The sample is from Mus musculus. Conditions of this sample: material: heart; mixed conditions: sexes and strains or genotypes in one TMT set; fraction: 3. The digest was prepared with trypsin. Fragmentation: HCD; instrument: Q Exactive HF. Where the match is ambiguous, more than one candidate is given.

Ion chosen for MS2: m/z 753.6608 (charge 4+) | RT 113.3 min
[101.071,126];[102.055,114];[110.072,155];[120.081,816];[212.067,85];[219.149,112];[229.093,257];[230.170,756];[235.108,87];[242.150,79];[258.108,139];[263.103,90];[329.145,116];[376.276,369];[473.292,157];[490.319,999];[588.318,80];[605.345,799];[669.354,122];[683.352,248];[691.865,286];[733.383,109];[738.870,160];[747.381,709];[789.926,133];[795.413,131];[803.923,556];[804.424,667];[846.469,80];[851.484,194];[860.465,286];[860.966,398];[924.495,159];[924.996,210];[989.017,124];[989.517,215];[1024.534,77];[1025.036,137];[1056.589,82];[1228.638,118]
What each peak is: 376.276 [y1], 490.319 [y2], 605.345 [y3], 851.484 [y5], 229.093 [b2], 1056.589 [b7], 1228.638 [b9], 683.352 [b10^2], 747.381 [b11^2], 803.923 [b12^2], 860.465 [b13^2], 924.495 [b14^2], 989.017 [b15^2], 1024.534 [b16^2], 473.292 [y2-NH3], 588.318 [y3-NH3], 212.067 [b2-NH3], 738.870 [b11-NH3^2], 795.413 [b12-NH3^2], 235.108 [FD-CO internal], 242.150 [QL internal], 258.108 [QE internal], 263.103 [FD internal], 329.145 [QEA internal], 101.071 [Imm-Q], 102.055 [Imm-E], 110.072 [Imm-H], 120.081 [Imm-F], 230.170 [whole tag], 804.424 [b12^2 13C], 860.966 [b13^2 13C], 924.996 [b14^2 13C], 989.517 [b15^2 13C], 1025.036 [b16^2 13C]
Interpretation: NNIDK(+229.16)LEGDHQLIQEALVFDNK(+229.16) - 99%
Modifications: a TMT 6/10/11-plex tag on K5 and a TMT 6/10/11-plex tag on K22
Calculated mass: 3010.6129 Da
Explained intensity: 92%
Bonds covered: 14 of 21
Protein's organism: Mus musculus
Observed mass: 3010.614 Da
Order not shown by the fragments: I3-E7, G8-D9, V18-F19